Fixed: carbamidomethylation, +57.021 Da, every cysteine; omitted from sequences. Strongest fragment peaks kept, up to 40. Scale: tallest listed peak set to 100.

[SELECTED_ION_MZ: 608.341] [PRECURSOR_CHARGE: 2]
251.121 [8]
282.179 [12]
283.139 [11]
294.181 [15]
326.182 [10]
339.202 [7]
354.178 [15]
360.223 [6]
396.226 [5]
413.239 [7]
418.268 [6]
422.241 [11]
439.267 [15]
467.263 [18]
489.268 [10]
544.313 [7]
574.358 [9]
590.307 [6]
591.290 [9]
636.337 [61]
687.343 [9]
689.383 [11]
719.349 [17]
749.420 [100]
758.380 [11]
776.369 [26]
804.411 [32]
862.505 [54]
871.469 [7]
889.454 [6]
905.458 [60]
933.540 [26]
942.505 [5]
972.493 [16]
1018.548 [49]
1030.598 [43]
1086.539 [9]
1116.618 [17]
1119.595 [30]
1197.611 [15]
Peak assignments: y6 749.42, y5 636.34, y7 862.51, y9 1030.60, y8 933.54, b6 467.26, b5 354.18, a6 439.27, b4 283.14, y4 489.27, a5 326.18, internal GPAL 339.20, y10++ 544.31, y3 360.22
Best hit: AGGPALLFENVK - 99%
Modifications: none
Chemical formula: C56H90N14O16
Share of listed intensity explained: 48%
Backbone bonds with an ion: 8 of 11
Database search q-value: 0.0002
Protein match: 3-octaprenyl-4-hydroxybenzoate carboxy-lyase (ubiD, A0ABY3Z3T3)
Precursor neutral mass: 1214.667 Da

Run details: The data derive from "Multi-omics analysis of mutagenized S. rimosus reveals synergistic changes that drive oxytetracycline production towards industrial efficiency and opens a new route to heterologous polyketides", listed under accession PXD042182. Sample origin: Streptomyces rimosus subsp. rimosus. Experimental condition: material: cells. The sample was digested using trypsin. Acquisition was done on Q Exactive HF. The peak lists were processed by MaxQuant, which moves fragments of known charge to their 1+ m/z.